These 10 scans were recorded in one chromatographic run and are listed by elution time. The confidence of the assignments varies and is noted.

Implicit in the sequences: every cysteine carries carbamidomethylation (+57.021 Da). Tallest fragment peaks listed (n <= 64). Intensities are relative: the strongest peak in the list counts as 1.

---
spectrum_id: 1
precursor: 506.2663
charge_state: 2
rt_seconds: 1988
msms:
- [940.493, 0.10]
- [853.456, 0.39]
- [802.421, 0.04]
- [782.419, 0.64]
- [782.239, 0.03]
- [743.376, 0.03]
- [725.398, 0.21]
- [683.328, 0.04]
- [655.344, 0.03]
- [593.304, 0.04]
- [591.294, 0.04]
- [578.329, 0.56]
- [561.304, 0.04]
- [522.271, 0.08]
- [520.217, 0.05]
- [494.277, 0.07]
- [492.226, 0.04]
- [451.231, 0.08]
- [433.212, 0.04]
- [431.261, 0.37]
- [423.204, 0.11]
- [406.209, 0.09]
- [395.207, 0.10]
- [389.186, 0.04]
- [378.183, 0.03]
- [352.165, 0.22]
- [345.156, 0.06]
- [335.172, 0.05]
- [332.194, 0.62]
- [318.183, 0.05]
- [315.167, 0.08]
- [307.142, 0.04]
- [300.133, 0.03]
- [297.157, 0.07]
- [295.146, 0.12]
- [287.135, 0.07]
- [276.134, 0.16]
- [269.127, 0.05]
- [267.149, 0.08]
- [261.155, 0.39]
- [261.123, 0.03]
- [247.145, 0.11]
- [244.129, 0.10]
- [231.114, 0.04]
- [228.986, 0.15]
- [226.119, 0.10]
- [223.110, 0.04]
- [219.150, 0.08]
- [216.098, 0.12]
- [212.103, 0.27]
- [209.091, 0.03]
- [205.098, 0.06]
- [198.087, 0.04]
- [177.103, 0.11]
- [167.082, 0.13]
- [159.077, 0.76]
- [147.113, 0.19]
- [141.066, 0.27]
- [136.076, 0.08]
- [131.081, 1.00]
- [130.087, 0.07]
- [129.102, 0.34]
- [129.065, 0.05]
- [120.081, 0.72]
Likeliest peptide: ASAGFFVANK
Posterior probability: 99%
Mods: none
Calculated mass: 1010.5185 Da
Intensity explained: 84%
Bond coverage: 9 of 9
Precursor neutral mass: 1010.518 Da
Peaks accounted for: F immonium 120.08, int AG 129.07, y_1-H2O 129.10, y_1-NH3 130.09, a_2 131.08, b_2-H2O 141.07, y_1 147.11, b_2 159.08, int GF-CO 177.10, int SAG-H2O 198.09, int GF 205.10, b_3-H2O 212.10, int SAG 216.10, int FV-CO 219.15, y_2-NH3 244.13, int FV 247.15, y_2 261.16, int FF-CO 267.15, b_4-H2O 269.13, int AGF 276.13, b_4 287.14, int FF 295.15, y_3-NH3 315.17, int FVA 318.18, y_3 332.19, int GFF 352.17, int AGFF 423.20, y_4 431.26, int GFFV 451.23, y_5-NH3 561.30, y_5 578.33, y_6 725.40, y_7 782.42, y_8 853.46, y_9 940.49

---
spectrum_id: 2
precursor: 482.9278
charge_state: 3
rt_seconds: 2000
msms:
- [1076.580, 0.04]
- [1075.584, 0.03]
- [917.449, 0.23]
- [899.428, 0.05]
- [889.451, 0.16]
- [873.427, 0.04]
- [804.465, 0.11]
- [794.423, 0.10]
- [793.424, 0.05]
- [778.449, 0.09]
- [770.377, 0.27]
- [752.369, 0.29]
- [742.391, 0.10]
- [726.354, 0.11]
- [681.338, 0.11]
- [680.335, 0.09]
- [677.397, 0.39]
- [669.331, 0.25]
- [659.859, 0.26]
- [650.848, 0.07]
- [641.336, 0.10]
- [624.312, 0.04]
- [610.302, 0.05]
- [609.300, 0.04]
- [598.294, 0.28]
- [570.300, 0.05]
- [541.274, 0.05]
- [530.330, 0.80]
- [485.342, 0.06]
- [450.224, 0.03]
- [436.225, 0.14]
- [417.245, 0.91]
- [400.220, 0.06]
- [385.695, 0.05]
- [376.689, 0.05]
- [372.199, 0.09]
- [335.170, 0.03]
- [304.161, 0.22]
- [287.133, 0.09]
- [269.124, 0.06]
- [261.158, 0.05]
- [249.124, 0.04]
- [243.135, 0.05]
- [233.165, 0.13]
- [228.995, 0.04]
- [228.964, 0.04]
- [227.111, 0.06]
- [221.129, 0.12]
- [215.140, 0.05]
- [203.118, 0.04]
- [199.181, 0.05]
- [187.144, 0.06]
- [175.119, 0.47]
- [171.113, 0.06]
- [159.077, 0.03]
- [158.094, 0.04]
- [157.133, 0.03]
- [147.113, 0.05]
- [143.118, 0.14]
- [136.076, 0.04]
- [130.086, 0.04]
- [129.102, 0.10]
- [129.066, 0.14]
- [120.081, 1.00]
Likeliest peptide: GASRPEATFIIER
Posterior probability: 99%
Mods: none
Calculated mass: 1445.7627 Da
Intensity explained: 78%
Bond coverage: 9 of 12
Precursor neutral mass: 1445.762 Da
Peaks accounted for: F immonium 120.08, b_2 129.07, y_1-NH3 158.09, int AS 159.08, y_1 175.12, int IE-CO 215.14, int TF-CO 221.13, int FI-CO 233.17, int IE 243.14, int TF 249.12, int FI 261.16, y_2-NH3 287.13, y_2 304.16, b_7^2+ 335.17, b_4 372.20, b_8-H2O^2+ 376.69, b_8^2+ 385.70, y_3-NH3 400.22, y_3 417.25, b_9-H2O^2+ 450.22, y_4 530.33, a_6 570.30, b_6 598.29, a_7 641.34, y_11-H2O^2+ 650.85, y_11^2+ 659.86, b_7 669.33, y_5 677.40, b_8-H2O 752.37, b_8 770.38, y_6 778.45, a_9 889.45, b_9 917.45, y_9 1075.58, y_9 isotope 1076.58

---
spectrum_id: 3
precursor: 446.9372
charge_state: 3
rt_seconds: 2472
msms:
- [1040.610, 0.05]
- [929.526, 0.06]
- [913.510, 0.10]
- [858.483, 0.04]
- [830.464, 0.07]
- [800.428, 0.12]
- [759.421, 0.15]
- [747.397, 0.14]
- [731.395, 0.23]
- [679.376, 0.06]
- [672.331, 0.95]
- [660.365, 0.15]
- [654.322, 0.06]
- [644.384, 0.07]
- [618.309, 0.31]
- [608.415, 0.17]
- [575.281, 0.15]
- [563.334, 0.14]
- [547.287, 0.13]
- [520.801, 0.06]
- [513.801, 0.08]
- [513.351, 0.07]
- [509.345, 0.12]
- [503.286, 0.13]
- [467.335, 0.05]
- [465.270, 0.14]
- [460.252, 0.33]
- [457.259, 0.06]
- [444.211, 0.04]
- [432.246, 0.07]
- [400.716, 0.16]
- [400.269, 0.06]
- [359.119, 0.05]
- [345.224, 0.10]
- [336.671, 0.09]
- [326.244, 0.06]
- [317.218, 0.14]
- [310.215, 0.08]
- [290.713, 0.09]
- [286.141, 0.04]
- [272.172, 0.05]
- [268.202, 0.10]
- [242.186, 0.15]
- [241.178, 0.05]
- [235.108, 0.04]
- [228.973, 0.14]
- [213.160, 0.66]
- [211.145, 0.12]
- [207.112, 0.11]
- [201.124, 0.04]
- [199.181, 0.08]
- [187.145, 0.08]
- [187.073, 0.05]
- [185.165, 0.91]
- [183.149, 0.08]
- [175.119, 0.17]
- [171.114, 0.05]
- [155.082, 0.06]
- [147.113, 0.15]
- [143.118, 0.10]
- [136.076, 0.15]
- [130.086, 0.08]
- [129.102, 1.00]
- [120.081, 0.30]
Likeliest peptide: LGKPLVLDADGLK
Posterior probability: 99%
Mods: none
Calculated mass: 1337.7919 Da
Intensity explained: 29%
Bond coverage: 9 of 12
Precursor neutral mass: 1337.790 Da
Peaks accounted for: y_1-H2O 129.10, y_1-NH3 130.09, a_2 143.12, y_1 147.11, b_2 171.11, y_2-H2O 242.19, y_3 317.22, y_4 432.25, y_5 503.29, b_5 509.35, y_10^2+ 520.80, b_6 608.42, y_6 618.31, y_7 731.40, y_8 830.46, y_10 1040.61
Probable second peptide in the scan: QAVIAVDMIKPR [z=3] - y_1 175.12, y_2 272.17, y_3 400.27, y_4 513.35, y_6 759.42, y_7 858.48, y_8 929.53

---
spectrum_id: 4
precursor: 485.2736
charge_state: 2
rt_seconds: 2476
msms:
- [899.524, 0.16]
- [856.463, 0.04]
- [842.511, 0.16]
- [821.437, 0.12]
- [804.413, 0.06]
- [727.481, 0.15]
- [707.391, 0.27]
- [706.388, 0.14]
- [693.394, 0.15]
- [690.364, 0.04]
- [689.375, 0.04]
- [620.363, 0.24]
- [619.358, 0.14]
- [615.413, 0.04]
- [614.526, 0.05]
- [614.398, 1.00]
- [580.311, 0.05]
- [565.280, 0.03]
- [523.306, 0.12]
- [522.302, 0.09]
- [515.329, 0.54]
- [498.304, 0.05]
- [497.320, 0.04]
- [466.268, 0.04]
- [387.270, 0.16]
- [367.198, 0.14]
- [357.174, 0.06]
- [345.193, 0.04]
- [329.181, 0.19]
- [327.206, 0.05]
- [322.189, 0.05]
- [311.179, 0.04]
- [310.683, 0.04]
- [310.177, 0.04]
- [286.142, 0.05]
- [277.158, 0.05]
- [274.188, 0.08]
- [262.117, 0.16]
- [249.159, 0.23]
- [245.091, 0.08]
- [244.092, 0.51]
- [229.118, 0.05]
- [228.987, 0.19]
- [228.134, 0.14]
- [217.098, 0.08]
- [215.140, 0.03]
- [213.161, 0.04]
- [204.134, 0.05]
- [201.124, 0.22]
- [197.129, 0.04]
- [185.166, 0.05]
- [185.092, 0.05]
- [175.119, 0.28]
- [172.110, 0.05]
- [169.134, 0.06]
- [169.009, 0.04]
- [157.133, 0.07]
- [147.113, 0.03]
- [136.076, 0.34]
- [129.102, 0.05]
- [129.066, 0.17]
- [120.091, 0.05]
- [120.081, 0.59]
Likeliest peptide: LYLNVYGK
Posterior probability: 90%
Mods: none
Calculated mass: 968.5331 Da
Intensity explained: 14%
Bond coverage: 7 of 7
Precursor neutral mass: 968.533 Da
Peaks accounted for: y_1-H2O 129.10, Y immonium 136.08, y_1 147.11, y_2 204.13, a_2 249.16, b_2 277.16, y_3 367.20, y_4 466.27, y_5 580.31, y_6 693.39, y_7 856.46

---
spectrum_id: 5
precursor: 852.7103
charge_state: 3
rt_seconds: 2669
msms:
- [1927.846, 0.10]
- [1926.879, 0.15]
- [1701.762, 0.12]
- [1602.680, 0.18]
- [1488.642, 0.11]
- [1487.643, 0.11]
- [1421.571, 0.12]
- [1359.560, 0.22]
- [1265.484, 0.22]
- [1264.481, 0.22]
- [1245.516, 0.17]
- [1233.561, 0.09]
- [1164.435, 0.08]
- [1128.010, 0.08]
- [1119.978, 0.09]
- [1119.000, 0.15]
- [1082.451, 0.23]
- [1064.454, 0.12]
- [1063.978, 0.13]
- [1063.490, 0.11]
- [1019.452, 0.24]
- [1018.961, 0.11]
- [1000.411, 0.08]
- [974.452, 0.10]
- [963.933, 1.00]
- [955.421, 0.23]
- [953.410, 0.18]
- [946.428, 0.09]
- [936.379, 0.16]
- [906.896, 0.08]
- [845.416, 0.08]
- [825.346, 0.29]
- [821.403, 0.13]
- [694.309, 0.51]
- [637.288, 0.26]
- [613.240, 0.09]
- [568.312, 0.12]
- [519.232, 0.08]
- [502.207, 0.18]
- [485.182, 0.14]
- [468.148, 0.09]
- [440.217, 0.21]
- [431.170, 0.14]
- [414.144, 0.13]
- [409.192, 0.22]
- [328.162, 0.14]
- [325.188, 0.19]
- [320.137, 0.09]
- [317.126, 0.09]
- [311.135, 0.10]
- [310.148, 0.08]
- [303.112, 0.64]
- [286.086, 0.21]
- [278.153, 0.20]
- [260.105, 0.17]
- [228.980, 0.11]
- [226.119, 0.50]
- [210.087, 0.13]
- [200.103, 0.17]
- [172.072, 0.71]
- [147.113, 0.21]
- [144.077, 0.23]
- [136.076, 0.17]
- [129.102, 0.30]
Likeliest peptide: NGMQAQPQVDKNYEQMGPMMMK
Posterior probability: 99%
Mods: none
Calculated mass: 2555.1099 Da
Intensity explained: 81%
Bond coverage: 18 of 21
Precursor neutral mass: 2555.109 Da
Peaks accounted for: y_1-H2O 129.10, Y immonium 136.08, a_2 144.08, y_1 147.11, b_2 172.07, int QA 200.10, int QP 226.12, int MQ 260.11, y_2 278.15, b_3-NH3 286.09, b_3 303.11, int GMQ 317.13, int PQV 325.19, int QAQ 328.16, y_3 409.19, b_4-NH3 414.14, b_4 431.17, int PQVD 440.22, b_5-NH3 485.18, b_5 502.21, int PQVDK 568.31, b_6-NH3 613.24, y_5 637.29, y_6 694.31, y_7 825.35, y_15-NH3^2+ 906.90, y_8-NH3 936.38, y_8 953.41, y_16-NH3^2+ 955.42, y_16^2+ 963.93, y_17-H2O^2+ 1018.96, y_17-NH3^2+ 1019.45, y_18^2+ 1063.49, y_9-H2O 1064.45, y_9 1082.45, y_19-NH3^2+ 1119.00, y_10 1245.52, y_11 1359.56, y_12 1487.64, y_12 isotope 1488.64, y_13 1602.68, y_14 1701.76, y_16 1926.88

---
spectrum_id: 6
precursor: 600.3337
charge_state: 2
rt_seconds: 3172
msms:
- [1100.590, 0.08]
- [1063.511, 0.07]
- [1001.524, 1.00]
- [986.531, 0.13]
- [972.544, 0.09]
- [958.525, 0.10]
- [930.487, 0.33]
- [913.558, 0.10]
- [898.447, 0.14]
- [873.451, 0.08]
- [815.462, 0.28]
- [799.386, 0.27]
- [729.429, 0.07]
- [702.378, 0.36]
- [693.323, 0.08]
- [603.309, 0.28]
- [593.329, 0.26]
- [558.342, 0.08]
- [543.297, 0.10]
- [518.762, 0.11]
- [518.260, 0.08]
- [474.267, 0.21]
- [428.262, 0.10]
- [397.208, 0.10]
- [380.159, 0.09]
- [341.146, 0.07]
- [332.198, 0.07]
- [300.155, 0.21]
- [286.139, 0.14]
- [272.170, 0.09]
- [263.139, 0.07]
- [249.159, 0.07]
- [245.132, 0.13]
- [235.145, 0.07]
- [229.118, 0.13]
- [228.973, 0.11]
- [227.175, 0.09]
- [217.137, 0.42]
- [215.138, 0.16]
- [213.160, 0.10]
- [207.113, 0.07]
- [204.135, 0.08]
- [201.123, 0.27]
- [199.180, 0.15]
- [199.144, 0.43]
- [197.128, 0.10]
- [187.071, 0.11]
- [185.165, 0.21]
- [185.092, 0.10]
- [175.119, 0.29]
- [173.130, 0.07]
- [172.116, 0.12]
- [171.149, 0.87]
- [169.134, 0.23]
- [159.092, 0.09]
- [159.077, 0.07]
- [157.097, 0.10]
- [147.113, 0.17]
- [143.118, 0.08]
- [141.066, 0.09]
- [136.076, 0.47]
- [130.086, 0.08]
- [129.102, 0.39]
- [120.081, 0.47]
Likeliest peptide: VVADLVEGLER
Posterior probability: 99%
Mods: none
Calculated mass: 1198.6558 Da
Intensity explained: 38%
Bond coverage: 8 of 10
Precursor neutral mass: 1198.653 Da
Peaks accounted for: a_2 171.15, y_1 175.12, b_2 199.14, int VAD 286.14, int ADL 300.16, y_4 474.27, y_5 603.31, y_6 702.38, y_7 815.46, y_8 930.49, y_9 1001.52, y_10 1100.59

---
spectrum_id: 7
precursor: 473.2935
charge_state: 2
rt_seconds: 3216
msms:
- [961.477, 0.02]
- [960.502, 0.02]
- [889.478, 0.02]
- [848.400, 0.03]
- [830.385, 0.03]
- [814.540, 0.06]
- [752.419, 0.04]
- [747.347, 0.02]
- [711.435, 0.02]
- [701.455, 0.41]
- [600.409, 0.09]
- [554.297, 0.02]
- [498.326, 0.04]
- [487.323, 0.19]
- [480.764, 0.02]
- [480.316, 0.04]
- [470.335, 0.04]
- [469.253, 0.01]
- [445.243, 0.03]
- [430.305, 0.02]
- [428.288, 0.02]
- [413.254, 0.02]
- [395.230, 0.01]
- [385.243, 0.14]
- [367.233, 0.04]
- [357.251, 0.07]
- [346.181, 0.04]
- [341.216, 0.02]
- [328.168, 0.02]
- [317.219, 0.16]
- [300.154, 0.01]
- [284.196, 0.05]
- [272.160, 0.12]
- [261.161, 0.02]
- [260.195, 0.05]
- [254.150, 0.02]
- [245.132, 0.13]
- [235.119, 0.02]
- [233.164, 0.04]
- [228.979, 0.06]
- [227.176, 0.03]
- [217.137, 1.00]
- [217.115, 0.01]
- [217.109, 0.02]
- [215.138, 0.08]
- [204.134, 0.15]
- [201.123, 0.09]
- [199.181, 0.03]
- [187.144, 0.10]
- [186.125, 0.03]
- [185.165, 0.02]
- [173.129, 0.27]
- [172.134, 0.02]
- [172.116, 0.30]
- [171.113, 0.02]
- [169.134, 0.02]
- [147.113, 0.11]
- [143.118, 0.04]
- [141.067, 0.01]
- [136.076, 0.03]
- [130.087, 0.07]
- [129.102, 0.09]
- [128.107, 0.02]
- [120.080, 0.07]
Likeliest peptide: MITIGLIGK
Posterior probability: 95%
Mods: none
Calculated mass: 944.5729 Da
Intensity explained: 66%
Bond coverage: 8 of 8
Precursor neutral mass: 944.572 Da
Peaks accounted for: y_1-H2O 129.10, y_1-NH3 130.09, int IG-CO 143.12, y_1 147.11, int IG 171.11, y_2-H2O 186.13, int IT-CO 187.14, int LI-CO 199.18, y_2 204.13, int IT 215.14, a_2 217.14, int LI 227.18, b_2 245.13, int TIG-H2O 254.15, int TIG 272.16, int IGL 284.20, y_3 317.22, b_3-H2O 328.17, int GLIG 341.22, b_3 346.18, int ITIG 385.24, y_4 430.31, y_5 487.32, y_6 600.41, y_7 701.46, y_8 814.54

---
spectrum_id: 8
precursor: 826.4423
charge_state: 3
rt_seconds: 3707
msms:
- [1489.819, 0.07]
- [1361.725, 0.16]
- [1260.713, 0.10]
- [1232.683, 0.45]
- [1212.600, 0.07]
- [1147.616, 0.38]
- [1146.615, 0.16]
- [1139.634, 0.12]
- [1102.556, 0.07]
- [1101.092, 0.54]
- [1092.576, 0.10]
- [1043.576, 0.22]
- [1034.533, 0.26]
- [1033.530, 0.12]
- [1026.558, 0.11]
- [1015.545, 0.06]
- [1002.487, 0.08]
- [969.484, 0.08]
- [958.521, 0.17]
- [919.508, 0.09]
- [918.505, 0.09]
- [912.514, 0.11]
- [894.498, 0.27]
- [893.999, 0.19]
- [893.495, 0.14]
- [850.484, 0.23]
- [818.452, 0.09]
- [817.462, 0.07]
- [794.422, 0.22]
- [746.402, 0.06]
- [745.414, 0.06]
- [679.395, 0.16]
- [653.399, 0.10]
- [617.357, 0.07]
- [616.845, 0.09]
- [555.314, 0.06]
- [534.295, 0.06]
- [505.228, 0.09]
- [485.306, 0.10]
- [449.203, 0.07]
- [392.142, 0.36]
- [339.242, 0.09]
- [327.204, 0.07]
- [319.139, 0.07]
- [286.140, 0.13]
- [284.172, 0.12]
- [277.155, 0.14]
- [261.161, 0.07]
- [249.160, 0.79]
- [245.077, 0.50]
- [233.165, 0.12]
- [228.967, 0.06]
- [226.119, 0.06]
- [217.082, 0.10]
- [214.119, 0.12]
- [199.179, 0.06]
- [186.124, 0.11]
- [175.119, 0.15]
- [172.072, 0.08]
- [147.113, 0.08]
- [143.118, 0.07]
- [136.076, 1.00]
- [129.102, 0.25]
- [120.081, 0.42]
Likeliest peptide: YIDGLESPLKEPNKVDMIIFR
Posterior probability: 99%
Mods: none
Calculated mass: 2476.3036 Da
Intensity explained: 57%
Bond coverage: 13 of 20
Precursor neutral mass: 2476.305 Da
Peaks accounted for: F immonium 120.08, Y immonium 136.08, y_1 175.12, int ES 217.08, int IF-CO 233.17, a_2 249.16, int IF 261.16, b_2 277.16, int IDG 286.14, int PLK 339.24, b_4 449.20, y_10^2+ 616.85, y_5 679.40, y_12^2+ 745.41, y_6 794.42, y_14^2+ 850.48, y_7 893.50, y_15^2+ 894.00, y_15^2+ isotope 894.50, y_16^2+ 958.52, y_18^2+ 1043.58, y_19-NH3^2+ 1092.58, y_19^2+ 1101.09, y_10 1232.68, y_11 1361.73, y_12 1489.82

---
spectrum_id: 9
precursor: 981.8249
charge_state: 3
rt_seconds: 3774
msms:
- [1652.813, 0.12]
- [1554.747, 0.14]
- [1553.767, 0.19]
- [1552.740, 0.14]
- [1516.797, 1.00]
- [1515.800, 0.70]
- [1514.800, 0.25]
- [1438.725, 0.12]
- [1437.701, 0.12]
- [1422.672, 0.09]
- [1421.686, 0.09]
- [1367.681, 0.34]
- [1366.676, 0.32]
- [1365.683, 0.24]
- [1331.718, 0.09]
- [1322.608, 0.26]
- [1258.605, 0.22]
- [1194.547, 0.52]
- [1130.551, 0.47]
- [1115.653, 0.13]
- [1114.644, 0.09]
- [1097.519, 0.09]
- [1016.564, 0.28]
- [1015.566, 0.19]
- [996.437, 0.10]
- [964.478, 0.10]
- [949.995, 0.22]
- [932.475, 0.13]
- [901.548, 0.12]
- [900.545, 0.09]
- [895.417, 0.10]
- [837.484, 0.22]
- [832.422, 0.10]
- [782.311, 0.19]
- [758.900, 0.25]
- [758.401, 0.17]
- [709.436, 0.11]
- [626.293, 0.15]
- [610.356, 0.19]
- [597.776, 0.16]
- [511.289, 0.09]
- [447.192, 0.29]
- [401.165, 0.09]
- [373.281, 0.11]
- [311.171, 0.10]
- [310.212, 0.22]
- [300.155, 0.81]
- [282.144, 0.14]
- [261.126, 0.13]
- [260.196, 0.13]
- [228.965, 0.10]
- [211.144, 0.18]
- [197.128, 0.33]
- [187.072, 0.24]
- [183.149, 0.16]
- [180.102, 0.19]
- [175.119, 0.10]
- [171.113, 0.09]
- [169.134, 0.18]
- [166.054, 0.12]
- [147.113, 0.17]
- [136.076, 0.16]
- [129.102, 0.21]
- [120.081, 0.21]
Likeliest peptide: VSTPVNWEPGKEVVVGAPTTLM(ox)EAEMR
Posterior probability: 45%
Alternative assignments: VSTPVNWEPGKEVVVGAPTTLMEAEM(ox)R (confidence 40%)
Same sequence; the site is what is uncertain.
Precursor neutral mass: 2942.453 Da
Peaks accounted for, taking the likeliest candidate: y_1 175.12, y_10^2+ 597.78, y_6 782.31, y_7 895.42, y_8 996.44, y_10-CH4SO 1130.55, y_10 1194.55, y_12-CH4SO 1258.61, y_12 1322.61, y_13 1421.69, y_26^2+ 1422.67

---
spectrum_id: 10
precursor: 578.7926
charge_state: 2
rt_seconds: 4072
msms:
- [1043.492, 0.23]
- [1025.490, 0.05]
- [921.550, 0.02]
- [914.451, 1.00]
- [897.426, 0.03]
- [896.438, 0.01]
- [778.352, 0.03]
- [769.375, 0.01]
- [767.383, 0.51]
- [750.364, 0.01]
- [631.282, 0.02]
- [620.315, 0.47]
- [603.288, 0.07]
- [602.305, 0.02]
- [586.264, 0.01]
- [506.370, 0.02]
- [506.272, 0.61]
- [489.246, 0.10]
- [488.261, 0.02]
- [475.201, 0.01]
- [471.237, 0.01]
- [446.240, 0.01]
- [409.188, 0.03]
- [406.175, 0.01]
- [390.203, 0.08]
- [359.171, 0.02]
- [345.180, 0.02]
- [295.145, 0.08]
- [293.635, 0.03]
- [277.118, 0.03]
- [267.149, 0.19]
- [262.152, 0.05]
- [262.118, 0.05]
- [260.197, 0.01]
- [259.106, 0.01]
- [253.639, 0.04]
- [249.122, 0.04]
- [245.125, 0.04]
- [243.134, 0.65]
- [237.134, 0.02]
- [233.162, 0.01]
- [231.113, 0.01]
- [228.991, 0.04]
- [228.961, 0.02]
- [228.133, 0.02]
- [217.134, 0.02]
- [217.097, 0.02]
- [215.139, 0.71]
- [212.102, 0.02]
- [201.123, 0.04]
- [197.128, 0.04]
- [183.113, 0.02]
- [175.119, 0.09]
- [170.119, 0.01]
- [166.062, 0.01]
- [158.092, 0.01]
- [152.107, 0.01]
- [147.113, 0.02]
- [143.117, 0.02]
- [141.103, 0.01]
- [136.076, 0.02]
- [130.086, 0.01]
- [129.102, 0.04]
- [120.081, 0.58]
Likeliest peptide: LEFFNPFSR
Posterior probability: 99%
Mods: none
Calculated mass: 1155.5713 Da
Intensity explained: 90%
Bond coverage: 7 of 8
Precursor neutral mass: 1155.571 Da
Peaks accounted for: F immonium 120.08, y_1-NH3 158.09, y_1 175.12, int NP 212.10, a_2 215.14, b_2 243.13, y_2-NH3 245.13, int EF-CO 249.12, y_4^2+ 253.64, int EF-H2O 259.11, int FN 262.12, y_2 262.15, int FF-CO 267.15, int EF 277.12, int FF 295.15, int FNP 359.17, b_3 390.20, int FFN 409.19, y_4-H2O 488.26, y_4-NH3 489.25, y_4 506.27, y_5-H2O 602.31, y_5-NH3 603.29, y_5 620.32, y_6 767.38, y_7-H2O 896.44, y_7-NH3 897.43, y_7 914.45, y_8-H2O 1025.49, y_8 1043.49

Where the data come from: Experimental condition: organism: Metallosphaera javensis and Candidatus Micrarchaeota ARM-1; material: whole cells; treatment: co-culture with symbiont ARM-1. The digesting enzyme was trypsin. Acquisition: HCD on Orbitrap Exploris 480.